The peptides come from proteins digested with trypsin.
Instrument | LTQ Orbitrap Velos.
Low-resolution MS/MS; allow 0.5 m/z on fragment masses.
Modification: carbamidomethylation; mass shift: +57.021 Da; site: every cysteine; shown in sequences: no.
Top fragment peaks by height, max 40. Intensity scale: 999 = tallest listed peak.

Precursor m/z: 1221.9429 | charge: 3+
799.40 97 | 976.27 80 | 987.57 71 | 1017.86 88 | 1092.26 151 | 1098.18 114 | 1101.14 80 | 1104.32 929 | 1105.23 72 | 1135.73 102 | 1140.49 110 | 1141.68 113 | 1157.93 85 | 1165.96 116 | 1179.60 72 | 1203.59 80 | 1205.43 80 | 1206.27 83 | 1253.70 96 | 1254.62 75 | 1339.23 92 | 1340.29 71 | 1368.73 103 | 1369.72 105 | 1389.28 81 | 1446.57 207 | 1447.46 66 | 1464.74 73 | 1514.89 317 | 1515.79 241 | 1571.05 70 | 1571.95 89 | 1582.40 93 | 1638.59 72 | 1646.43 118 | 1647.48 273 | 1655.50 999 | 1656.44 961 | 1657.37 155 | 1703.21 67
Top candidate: VAAIPALHDVSEFIHFACTSEDINNLSHALMLK
Confidence in the match: highly likely
Lower-ranked matches: nothing close
Molecular formula: C163H255N43O49S2 | Error: -4.3 ppm | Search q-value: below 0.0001 | Neutral mass: 3662.807 Da | Residues the ladder does not order: V1-A3, P5-A6, D9-V10, S11-E12, H15-E21, N24-L26, S27-K33
Fragment assignments: {"799.40": "y7", "987.57": "b10", "1092.26": "y19-H2O++ or b30+++", "1101.14": "y19++", "1104.32": "y29+++", "1135.73": "b31+++ or y30-H2O+++", "1140.49": "y10", "1141.68": "y30+++", "1157.93": "y20++", "1203.59": "b12", "1206.27": "b22++", "1253.70": "y11", "1254.62": "y11 iso1", "1339.23": "y23++", "1368.73": "y12", "1369.72": "y12 iso1", "1446.57": "y25++", "1514.89": "y26++", "1571.05": "y27++", "1646.43": "y29-H2O++", "1655.50": "y29++"}